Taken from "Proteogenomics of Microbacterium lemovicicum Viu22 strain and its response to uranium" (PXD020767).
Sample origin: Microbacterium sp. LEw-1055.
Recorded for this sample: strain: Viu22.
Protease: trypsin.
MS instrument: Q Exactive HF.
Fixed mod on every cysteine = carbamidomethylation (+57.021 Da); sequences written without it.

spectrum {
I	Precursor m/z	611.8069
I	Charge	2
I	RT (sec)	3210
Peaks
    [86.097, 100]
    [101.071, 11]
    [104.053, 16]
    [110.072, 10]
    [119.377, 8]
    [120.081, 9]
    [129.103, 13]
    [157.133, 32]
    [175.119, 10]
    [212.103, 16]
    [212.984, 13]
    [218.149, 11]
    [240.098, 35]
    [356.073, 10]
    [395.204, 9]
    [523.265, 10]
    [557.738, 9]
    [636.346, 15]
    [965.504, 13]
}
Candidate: QELTDIQYGR 99%
Monoisotopic mass: 1221.5990 Da
Error: +0.2 ppm
Intensity explained: 58%
Bond coverage: 5 of 9
From protein: branched-chain-amino-acid transaminase (DC432_04370, A0A2T7WU82)
Residues: 346-355
Order not shown by the fragments: Q1-E2, L3-D5, Y8-G9
What each peak is: {"imm L/I": 86.097, "b2-H2O": 240.098, "y5": 636.346, "y8": 965.504, "a1": 101.071, "y4": 523.265, "y1": 175.119, "y3": 395.204}